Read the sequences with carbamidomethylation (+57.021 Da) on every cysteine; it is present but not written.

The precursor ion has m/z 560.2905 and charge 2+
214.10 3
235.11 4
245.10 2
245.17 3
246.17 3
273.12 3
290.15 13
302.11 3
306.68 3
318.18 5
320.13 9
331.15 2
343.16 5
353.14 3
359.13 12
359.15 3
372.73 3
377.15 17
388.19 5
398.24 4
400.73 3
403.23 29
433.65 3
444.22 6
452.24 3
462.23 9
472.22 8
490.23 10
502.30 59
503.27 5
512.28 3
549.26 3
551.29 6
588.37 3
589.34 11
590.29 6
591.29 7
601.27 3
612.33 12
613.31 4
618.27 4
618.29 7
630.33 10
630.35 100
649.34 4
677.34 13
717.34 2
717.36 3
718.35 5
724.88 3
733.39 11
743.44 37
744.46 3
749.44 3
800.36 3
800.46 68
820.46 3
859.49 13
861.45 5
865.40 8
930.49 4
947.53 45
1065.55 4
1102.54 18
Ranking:
1. GDFGLQVLDR | 99%
Formula: C49H78N14O16; Precursor mass error: -5.0 ppm; Cleavages seen: 7 of 9; Taxon: Akkermansia muciniphila; Neutral mass: 1118.566 Da; Peptide ends: one end was not made by the enzyme
Identified fragments: {"y2-NH3": 273.12, "y2": 290.15, "y5-H2O^2+": 306.68, "internal FGL": 318.18, "b3": 320.13, "b4-H2O": 359.13, "b4": 377.15, "y7^2+": 400.73, "y3": 403.23, "a5": 462.23, "b5-H2O": 472.22, "b5": 490.23, "y4": 502.30, "precursor-H2O^2+": 551.29, "b6": 618.29, "y5": 630.35, "b7": 717.36, "y6": 743.44, "y7": 800.46, "y8-NH3": 930.49, "y8": 947.53}

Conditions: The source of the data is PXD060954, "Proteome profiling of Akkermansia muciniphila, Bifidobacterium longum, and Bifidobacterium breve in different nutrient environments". The sample derives from Akkermansia muciniphila ATCC BAA-835. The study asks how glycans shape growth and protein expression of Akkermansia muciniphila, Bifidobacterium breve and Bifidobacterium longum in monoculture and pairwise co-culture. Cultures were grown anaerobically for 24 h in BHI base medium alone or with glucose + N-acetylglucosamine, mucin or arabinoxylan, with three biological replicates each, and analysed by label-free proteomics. Experimental condition: strain: ATCC BAA-835; treatment: monoculture; medium: BHI base medium; material: cell pellet; time: 24 h. Peptides were generated by digestion with trypsin. Spectra from timsTOF Pro.